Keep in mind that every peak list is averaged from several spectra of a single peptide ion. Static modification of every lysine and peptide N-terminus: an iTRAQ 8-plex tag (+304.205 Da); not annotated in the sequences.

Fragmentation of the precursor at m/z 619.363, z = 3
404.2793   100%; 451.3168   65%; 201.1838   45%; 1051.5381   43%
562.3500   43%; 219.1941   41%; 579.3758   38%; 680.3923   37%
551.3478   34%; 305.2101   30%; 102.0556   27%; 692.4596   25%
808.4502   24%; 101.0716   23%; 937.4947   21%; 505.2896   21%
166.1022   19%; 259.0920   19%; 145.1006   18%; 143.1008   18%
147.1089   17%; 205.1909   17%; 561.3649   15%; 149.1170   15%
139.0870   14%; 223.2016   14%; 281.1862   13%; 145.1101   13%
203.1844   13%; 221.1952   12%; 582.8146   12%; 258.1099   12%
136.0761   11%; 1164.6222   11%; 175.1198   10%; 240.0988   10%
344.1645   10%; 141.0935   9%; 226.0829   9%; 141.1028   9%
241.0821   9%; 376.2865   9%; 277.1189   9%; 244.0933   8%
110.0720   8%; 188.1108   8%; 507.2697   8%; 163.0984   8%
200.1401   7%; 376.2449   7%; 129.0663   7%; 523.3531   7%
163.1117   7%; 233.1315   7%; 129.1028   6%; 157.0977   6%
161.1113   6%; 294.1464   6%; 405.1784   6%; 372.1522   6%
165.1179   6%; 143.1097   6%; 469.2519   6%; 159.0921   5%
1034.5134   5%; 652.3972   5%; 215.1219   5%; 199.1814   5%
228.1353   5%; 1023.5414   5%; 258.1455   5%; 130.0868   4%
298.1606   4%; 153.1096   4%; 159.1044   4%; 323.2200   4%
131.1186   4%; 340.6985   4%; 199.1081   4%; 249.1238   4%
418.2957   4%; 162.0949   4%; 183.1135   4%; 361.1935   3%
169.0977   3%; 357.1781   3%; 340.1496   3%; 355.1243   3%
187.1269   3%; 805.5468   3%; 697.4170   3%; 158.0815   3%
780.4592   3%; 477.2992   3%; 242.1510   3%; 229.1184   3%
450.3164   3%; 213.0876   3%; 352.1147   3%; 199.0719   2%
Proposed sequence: VFEQENLLQK (0.99)
Protein match: 4-aminobutyrate aminotransferase GabT (gabT, P22256)
Location: 314-323
Protein's organism: Escherichia coli
Order not fixed by the main ion series: none
Matched peaks:
Q immonium 101.0716
E immonium 102.0556
cleaved tag 305.2101
internal ENL 357.1781
internal QEN 372.1522
a1 376.2865
b1 404.2793
internal FEQ 405.1784
y1 451.3168
a2 523.3531
b2 551.3478
y2-H2O 561.3649
y2-NH3 562.3500
y2 579.3758
a3 652.3972
b3 680.3923
y3 692.4596
a4 780.4592
y4 805.5468
b4 808.4502
b5 937.4947
a6 1023.5414
b6-NH3 1034.5134
b6 1051.5381
b7 1164.6222

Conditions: Species of origin: Escherichia coli. How were the ions fragmented? By HCD.